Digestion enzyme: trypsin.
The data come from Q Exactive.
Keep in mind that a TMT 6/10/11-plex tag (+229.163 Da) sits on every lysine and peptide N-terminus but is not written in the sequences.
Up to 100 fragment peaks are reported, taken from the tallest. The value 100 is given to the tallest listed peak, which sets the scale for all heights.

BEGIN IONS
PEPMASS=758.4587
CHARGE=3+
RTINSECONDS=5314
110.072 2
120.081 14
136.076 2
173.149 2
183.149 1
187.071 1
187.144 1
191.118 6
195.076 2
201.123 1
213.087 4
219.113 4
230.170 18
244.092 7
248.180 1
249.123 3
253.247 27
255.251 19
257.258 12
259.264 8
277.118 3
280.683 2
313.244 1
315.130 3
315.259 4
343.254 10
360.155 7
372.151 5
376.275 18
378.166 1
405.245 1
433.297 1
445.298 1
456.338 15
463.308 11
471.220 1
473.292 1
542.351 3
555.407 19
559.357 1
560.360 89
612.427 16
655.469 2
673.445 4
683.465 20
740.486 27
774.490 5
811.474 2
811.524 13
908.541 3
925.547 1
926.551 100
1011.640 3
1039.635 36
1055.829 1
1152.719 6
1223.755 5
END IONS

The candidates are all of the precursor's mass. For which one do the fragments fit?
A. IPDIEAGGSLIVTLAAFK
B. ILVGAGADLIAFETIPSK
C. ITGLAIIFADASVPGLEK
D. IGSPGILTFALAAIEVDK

The answer is B, ILVGAGADLIAFETIPSK.

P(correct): 99%
Fragment ions:
- 926.551: b8
- 560.360: y3
- 1039.635: b9
- 740.486: b6
- 683.465: b5
- 555.407: b3
- 230.170: whole tag
- 376.275: y1
- 612.427: b4
- 456.338: b2
- 120.081: Imm-F
- 811.524: b7
- 463.308: y2
- 343.254: b1
- 244.092: internal GAD
- 360.155: internal FET-H2O
- 191.118: internal AF-CO
- 1152.719: b10
- 1223.755: b11
- 774.490: y5
- 219.113: internal AF
- 673.445: y4
- 315.259: a1
- 908.541: b8-H2O
- 277.118: internal FE
- 1011.640: a9
- 315.130: internal AGAD
- 542.351: y3-H2O
- 249.123: internal FE-CO
- 655.469: a5
- 280.683: y3++
- 445.298: y2-H2O
- 378.166: internal FET
- 187.071: internal AD